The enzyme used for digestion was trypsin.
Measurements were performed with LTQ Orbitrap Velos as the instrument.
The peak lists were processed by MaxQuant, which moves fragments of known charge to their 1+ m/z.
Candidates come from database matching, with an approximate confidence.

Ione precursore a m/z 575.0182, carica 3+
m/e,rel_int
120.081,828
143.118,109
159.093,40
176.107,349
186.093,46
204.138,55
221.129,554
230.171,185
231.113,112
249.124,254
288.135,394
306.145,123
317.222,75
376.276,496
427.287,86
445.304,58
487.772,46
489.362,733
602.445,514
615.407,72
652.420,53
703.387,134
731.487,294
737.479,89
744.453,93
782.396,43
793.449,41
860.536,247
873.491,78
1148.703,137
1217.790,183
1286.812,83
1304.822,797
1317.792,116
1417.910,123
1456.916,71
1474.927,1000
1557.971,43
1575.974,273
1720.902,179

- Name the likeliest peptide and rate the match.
  FTGLSK[TMT6plex]EELLK[TMT6plex]
Conf.: 99%

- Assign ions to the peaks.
  376.28 y(1)+, 489.36 y(2)+, 602.45 y(3)+, 731.49 y(4)+, 860.54 y(5)+, 1217.79 y(6)+, 1304.82 y(7)+, 1417.91 y(8)+, 1474.93 y(9)+, 1575.97 y(10)+, 249.12 b(2)+, 306.15 b(3)+, 1286.81 y(7)-H2O+, 1456.92 y(9)-H2O+, 1557.97 y(10)-H2O+, 231.11 b(2)-H2O+, 288.14 b(3)-H2O+, 221.13 a(2)+, 615.41 int(GLSK[TMT6plex]), 703.39 int(SK[TMT6plex]EE), 120.08 immonium F, 230.17 tag ion